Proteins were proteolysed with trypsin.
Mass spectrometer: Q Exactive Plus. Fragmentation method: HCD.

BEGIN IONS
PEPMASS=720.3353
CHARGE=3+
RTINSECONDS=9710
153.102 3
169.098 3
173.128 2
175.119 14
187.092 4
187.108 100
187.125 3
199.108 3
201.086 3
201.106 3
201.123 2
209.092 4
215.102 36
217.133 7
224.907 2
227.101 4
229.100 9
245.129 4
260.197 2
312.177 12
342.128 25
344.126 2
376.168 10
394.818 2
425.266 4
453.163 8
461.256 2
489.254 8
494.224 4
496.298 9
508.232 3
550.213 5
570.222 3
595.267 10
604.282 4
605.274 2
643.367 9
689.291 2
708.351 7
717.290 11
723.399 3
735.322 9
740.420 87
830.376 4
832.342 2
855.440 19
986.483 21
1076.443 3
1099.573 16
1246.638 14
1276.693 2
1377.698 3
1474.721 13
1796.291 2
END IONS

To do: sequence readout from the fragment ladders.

Taking the precursor at m/z 720.3353 with its charge of 3+, we get a neutral mass of 2157.984 Da.

With water plus a proton (19.018) as the starting point, the y ladder from the C-terminus reads:
y1 175.119: +156.101 = R
y2 312.177: +137.058 = H
y3 425.266: +113.089 = L/I
y4 496.298: +71.032 = A
y5 643.367: +147.069 = F
y6 740.420: +97.053 = P
y7 855.440: +115.020 = D
y8 986.483: +131.043 = M
y9 1099.573: +113.090 = L/I
y10 1246.638: +147.065 = F
y11 1377.698: +131.060 = M
Going from the last y ion to the whole peptide (MH+): 781.29 = an unassigned stretch

Combined: <gap 781.29>MFLMDPFALHR. These steps give only the mass of each gap. Each L may be isoleucine.

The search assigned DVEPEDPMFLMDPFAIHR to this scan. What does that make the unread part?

The gap of 781.29 is DVEPEDP, calculated 781.313.
Peptide mass: 2157.986 Da (calculated).

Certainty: 99%
Peaks accounted for: {"y1": 175.119, "y2": 312.177, "y3": 425.266, "y4": 496.298, "y5": 643.367, "y6": 740.420, "y7": 855.440, "y8": 986.483, "y9": 1099.573, "y10": 1246.638, "y11": 1377.698, "y12": 1474.721, "b2": 215.102, "y6-NH3": 723.399, "a2": 187.108, "internal EP-CO": 199.108, "internal PM-CO": 201.106, "internal EP-H2O": 209.092, "internal PF-CO": 217.133, "internal EP": 227.101, "internal PM": 229.100, "internal PF": 245.129, "internal PED": 342.128, "internal DPM": 344.126, "internal PMF": 376.168, "internal PMFL": 489.254, "internal PEDPM": 570.222, "internal PEDPMF": 717.290, "internal PMFLMD": 735.322}